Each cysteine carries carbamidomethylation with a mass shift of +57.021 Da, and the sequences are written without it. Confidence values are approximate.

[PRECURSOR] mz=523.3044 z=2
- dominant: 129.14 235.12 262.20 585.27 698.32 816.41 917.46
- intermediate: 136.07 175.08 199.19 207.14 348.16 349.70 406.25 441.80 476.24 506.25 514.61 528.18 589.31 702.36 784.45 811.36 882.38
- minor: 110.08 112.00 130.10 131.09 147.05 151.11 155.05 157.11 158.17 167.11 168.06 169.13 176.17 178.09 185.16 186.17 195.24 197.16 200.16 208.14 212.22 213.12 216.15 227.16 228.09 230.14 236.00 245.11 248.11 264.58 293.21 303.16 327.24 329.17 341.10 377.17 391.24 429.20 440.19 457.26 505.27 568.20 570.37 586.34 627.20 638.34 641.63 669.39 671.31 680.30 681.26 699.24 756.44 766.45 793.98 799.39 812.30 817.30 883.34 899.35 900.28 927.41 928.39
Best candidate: KTNLIVDSR
How sure: very strong
Molecular formula: C44H80N14O15
Calculated mass: 1044.5928 Da
Share of listed intensity explained: 37%
Backbone bonds with an ion: 8 of 8
Order taken from the database: none
Assignments: 262.20 y2+, 816.41 y7+, 917.46 y8+, 589.31 y5+, 784.45 b7+, 175.08 y1+, 514.61 precursor-H2O++, 702.36 y6+, 476.24 y4+, 377.17 y3+, 570.37 b5+, 157.11 y1-H2O+, 799.39 y7-NH3+, 440.19 b4-NH3+, 230.14 b2+, 327.24 b3-NH3+, 457.26 b4+, 245.11 y2-NH3+, 212.22 b2-H2O+, 817.30 y7+ 13C, 766.45 b7-H2O+, 669.39 b6+

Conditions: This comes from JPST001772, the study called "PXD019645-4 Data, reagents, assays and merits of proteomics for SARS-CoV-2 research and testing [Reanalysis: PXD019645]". Spectral libraries for DIA and PRM assays of viral proteins were also generated. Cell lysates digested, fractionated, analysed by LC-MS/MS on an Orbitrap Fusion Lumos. Proteolysis was carried out with trypsin. Analysis was carried out on Orbitrap Fusion Lumos. Expect fragment mass errors of up to 0.5 m/z.